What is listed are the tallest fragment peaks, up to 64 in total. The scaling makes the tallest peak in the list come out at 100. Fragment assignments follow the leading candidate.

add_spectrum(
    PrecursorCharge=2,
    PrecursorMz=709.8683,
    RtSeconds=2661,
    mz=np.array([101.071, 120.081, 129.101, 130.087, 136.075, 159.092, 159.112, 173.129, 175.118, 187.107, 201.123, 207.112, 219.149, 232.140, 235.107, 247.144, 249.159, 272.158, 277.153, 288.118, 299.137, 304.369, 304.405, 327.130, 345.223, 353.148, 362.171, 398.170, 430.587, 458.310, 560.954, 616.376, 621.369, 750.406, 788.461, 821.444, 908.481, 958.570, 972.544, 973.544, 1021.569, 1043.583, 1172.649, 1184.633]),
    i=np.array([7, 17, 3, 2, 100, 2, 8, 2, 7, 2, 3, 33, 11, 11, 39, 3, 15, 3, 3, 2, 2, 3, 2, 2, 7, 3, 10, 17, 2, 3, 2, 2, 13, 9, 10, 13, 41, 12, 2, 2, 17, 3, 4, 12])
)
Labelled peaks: immonium Y = 136.075, y8 = 908.481, b2 = 235.107, a2 = 207.112, b3 = 398.170, y9 = 1021.569, internal YL-CO = 249.159, y5 = 621.369, y7 = 821.444, y10 = 1184.633, y2 = 232.140, y6 = 750.406, y1 = 175.118, y3 = 345.223, internal LSA = 272.158, internal LS = 201.123, y4 = 458.310, internal YL = 277.153, internal LS-CO = 173.129, internal YY-CO = 299.137, internal YY = 327.130, internal SAE = 288.118
Assignment: AYYLSAEYLIGR (0.99)
Modifications: none
Elemental formula: C67H99N15O19
Monoisotopic mass: 1417.7242 Da
Precursor error: -1.5 ppm
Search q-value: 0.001

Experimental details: Biological source: Prorocentrum donghaiense. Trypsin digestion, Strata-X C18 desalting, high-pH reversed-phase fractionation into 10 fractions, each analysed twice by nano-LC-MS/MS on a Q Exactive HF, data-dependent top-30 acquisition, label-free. The sample: material: cells (field phytoplankton); setting: coastal sea, dinoflagellate bloom area; extract: tryptic peptides, high-pH reversed-phase fraction. Proteolytic enzyme: trypsin. Instrument = Q Exactive HF; fragmentation = HCD.